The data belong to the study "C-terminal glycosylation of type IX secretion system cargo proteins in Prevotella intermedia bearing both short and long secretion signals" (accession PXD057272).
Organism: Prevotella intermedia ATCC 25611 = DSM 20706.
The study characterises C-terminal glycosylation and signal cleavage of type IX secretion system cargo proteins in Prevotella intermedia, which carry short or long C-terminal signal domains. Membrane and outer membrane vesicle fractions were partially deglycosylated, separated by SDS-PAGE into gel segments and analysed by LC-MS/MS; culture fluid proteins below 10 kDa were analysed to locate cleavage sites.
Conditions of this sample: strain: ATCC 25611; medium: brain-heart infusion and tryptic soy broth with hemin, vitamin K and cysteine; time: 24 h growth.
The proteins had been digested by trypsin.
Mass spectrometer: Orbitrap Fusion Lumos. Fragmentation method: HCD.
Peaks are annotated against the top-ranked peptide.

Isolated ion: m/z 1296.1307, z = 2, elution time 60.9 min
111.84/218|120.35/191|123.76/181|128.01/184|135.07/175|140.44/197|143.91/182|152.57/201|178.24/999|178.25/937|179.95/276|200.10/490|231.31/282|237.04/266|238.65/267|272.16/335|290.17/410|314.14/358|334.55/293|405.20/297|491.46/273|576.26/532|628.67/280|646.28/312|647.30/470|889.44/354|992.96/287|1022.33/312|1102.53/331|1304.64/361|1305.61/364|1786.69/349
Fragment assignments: y2+ +E[+14.0157]K at 290.17 | y3+ +D at 405.20 | y5+ +GN at 576.26 | y6+ +A at 647.30 | y12+ at 1304.64 | b2+ +AQ at 200.10 | b3+ +N at 314.14 | y2-H2O+ at 272.16
Top hit: AQNYAEAANLLQSTLDQLAGNDE[+14.0157]K (confidence 0.40); or something unlisted (confidence 0.60)
Precursor neutral mass: 2590.247 Da